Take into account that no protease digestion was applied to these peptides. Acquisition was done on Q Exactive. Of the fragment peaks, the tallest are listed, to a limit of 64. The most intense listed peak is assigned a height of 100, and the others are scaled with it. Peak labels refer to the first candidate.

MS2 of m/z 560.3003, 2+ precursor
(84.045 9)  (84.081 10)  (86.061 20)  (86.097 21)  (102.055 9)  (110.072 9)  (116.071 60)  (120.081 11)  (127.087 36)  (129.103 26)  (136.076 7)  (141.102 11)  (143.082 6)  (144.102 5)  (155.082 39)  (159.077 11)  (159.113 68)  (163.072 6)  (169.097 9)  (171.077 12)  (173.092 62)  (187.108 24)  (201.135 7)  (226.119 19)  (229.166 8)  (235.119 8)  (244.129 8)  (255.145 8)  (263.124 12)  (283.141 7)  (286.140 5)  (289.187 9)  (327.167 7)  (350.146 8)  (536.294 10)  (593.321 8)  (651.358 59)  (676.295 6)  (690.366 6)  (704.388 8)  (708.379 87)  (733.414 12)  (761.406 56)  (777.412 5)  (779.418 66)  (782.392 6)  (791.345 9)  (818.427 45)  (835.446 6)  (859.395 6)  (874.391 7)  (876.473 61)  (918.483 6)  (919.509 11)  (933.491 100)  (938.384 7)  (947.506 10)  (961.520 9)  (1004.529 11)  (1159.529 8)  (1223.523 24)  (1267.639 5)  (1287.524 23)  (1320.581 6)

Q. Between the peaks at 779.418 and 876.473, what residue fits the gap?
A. The gap equals 97.055 and corresponds to proline (P), which has a residue mass of 97.053.

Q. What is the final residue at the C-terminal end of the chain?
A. P, proline.

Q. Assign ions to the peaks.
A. 116.07 y1, 173.09 y2, 651.36 y7, 708.38 y8, 933.49 y11, 187.11 b2, 244.13 b3, 779.42 b9, 876.47 b10, 947.51 b11, 1004.53 b12, 155.08 y2-H2O, 169.10 b2-H2O, 226.12 b3-H2O, 704.39 b8-H2O, 761.41 b9-H2O, 159.11 a2, 919.51 a11, 283.14 int GPAG, 536.29 int PAGPRG

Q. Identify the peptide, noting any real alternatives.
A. SVGPAGPRGPAGP
Confidence: confident
Other candidates: -

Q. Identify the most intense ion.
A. m/z 933.491 is labelled y11, which refers to the last 11 residues (GPAGPRGPAGP), charge 1+.

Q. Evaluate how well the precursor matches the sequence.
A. +2.5 ppm, based on a calculated m/z of 560.2989.

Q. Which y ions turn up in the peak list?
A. y1, y2, y7, y8 and y11.